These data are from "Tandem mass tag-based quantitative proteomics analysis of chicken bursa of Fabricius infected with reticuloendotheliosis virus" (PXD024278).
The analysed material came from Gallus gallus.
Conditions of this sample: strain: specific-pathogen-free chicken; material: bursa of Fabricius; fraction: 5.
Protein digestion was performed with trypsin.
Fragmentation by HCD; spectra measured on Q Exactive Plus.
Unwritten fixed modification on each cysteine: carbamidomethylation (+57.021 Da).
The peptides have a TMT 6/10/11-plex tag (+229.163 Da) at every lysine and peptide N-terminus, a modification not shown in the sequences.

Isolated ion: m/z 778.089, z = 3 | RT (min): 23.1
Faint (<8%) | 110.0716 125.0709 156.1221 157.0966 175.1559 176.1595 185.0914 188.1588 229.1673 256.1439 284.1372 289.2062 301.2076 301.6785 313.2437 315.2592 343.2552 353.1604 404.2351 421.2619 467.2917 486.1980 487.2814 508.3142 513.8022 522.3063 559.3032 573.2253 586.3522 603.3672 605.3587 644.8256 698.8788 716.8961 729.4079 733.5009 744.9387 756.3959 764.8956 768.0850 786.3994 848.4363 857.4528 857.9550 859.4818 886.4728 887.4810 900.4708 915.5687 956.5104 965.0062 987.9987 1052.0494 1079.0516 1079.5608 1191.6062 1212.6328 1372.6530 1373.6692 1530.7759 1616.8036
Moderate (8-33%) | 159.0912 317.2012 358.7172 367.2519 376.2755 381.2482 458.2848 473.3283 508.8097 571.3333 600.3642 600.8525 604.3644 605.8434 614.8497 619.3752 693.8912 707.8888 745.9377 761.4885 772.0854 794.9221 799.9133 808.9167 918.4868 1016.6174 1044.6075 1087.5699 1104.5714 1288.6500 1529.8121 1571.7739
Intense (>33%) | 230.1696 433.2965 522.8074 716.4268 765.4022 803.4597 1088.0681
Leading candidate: SSKPGEPSWDSPWGK - 99%
Chemical formula: C98[13C]12H165N22[15N]3O30 | Theoretical neutral mass: 2331.2468 Da | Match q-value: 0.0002 | Precursor neutral mass: 2331.245 Da | Stretches of unproven order: P4-G5
Ions assigned: y(1) (376.2755), y(2) (433.2965), y(3) (619.3752), y(4) (716.4268), y(4)++ (358.7172), y(5) (803.4597), y(6) (918.4868), y(7) (1104.5714), y(8) (1191.6062), y(9) (1288.6500), y(9)++ (644.8256), y(12) (1571.7739), y(13)++ (965.0062), b(1) (317.2012), b(2) (404.2351), b(3) (761.4885), b(3)++ (381.2482), b(5) (915.5687), b(5)++ (458.2848), b(6) (1044.6075), b(6)++ (522.8074), b(7)++ (571.3333), b(8)++ (614.8497), b(9)++ (707.8888), b(10) (1529.8121), b(10)++ (765.4022), b(11)++ (808.9167), b(12)++ (857.4528), y(3)-NH3++ (301.6785), y(6)-H2O (900.4708), y(13)-NH3++ (956.5104), b(4)-NH3++ (421.2619), b(6)-H2O++ (513.8022), b(8)-H2O++ (605.8434), b(9)-H2O++ (698.8788), b(10)-H2O++ (756.3959), b(11)-H2O++ (799.9133), b(12)-H2O++ (848.4363), a(1) (289.2062), a(3) (733.5009), a(6) (1016.6174), parent-H2O+++ (772.0854), int. PS-CO (157.0966), int. PS (185.0914), int. PW-CO (256.1439), int. PW (284.1372), int. PSWD (486.1980), int. PSWDS (573.2253), imm W (159.0912), intact tag (230.1696), b(12)++ isotope (857.9550)